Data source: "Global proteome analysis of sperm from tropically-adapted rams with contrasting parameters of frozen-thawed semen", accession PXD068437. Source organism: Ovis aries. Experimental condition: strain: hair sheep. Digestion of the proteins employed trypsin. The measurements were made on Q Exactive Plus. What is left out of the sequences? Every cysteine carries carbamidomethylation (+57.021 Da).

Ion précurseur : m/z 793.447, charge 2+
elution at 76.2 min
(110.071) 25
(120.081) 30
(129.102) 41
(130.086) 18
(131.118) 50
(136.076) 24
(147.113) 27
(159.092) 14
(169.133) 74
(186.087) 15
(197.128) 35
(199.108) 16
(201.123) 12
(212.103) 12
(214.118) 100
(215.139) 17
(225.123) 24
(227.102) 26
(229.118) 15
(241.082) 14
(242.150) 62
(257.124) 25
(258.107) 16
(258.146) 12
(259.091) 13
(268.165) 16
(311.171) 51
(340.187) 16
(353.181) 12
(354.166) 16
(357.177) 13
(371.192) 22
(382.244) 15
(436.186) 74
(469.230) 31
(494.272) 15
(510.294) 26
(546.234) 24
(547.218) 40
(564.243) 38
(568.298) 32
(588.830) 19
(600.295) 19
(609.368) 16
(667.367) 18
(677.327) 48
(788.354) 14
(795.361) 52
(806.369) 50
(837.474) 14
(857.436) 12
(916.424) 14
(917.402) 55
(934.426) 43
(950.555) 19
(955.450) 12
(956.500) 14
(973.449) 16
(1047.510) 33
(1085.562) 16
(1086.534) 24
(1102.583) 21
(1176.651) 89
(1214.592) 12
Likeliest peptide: VNPVPELEVVSYIK
Assignment confidence: very high
Calculated monoisotopic mass: 1584.8763 Da | Explained intensity: 29% | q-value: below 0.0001 | Neutral mass: 1584.879 Da | Stretches of unproven order: V1-N2, P5-E6, E8-V10, S11-I13
Explained peaks:
m/z 129.102: y1-H2O
m/z 130.086: y1-NH3
m/z 136.076: Imm-Y
m/z 147.113: y1
m/z 214.118: b2
m/z 311.171: b3
m/z 340.187: internal-PEL
m/z 469.230: internal-PELE
m/z 510.294: y4
m/z 568.298: internal-PELEV
m/z 588.830: y10++
m/z 667.367: internal-PELEVV
m/z 837.474: y7
m/z 950.555: y8
m/z 1176.651: y10